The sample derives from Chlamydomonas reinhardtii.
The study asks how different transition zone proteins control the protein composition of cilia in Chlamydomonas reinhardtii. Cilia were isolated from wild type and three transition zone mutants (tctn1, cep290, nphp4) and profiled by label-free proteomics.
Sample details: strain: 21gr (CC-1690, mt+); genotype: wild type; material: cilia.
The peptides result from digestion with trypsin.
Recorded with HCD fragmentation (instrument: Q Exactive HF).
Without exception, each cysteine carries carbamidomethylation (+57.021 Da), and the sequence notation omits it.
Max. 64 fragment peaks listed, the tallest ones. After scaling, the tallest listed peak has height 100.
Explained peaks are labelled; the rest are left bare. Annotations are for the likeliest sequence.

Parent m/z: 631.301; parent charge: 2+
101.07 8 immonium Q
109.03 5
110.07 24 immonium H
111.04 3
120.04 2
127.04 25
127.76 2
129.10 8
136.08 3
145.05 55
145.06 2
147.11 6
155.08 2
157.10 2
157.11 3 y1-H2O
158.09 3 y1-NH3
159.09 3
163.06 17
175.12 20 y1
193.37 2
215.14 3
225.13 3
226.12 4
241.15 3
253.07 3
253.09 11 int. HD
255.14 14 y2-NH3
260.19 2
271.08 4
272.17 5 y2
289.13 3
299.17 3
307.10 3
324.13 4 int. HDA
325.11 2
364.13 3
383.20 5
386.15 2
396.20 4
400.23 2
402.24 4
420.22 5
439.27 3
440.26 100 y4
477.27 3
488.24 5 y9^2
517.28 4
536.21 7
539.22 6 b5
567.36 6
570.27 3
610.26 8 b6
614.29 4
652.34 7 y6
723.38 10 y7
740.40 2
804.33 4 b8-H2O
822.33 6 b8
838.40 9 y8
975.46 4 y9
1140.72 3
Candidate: ASQHDAPDPAPR
ID confidence: 99%
Calculated monoisotopic mass: 1260.5847 Da | Share of listed intensity explained: 52% | Source protein: Uncharacterized protein (CHLRE_01g009850v5, A0A2K3E5B7) | Residues: 83-94 | Order taken from the database: A1-Q3, P7-D8, P9-A10